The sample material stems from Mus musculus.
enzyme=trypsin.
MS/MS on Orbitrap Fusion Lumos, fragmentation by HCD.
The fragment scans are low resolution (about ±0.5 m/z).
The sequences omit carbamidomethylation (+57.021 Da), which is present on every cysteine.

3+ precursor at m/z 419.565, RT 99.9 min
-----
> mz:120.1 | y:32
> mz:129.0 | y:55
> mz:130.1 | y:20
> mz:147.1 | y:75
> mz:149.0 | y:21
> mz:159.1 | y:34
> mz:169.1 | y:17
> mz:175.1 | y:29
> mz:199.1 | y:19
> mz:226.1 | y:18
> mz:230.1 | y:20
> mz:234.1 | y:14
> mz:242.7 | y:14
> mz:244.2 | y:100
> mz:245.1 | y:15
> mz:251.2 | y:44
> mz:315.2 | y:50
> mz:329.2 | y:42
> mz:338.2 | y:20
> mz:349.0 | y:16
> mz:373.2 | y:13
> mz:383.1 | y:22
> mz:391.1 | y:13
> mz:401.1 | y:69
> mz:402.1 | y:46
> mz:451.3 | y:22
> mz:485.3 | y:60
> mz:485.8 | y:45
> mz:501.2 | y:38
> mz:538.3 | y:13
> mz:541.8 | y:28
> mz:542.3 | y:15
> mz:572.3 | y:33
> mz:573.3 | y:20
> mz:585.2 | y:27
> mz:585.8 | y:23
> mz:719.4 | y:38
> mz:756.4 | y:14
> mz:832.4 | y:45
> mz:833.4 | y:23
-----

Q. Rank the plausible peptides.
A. SSIHLFAWAPK
Confidence in the match: 99%
Not ruled out: -

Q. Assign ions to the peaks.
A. 147.1 y1 +K | 244.2 y2 +P | 315.2 y3 +A | 501.2 y4 +W | 251.2 y4^2 | 572.3 y5 +A | 719.4 y6 +F | 832.4 y7 +L | 485.3 y8^2 +H | 541.8 y9^2 +I | 585.2 y10^2 +S | 175.1 b2 +SS | 538.3 b5 +IHL | 756.4 b7 +FA | 129.0 y1-H2O | 226.1 y2-H2O | 120.1 imm F | 159.1 imm W | 833.4 y7 iso1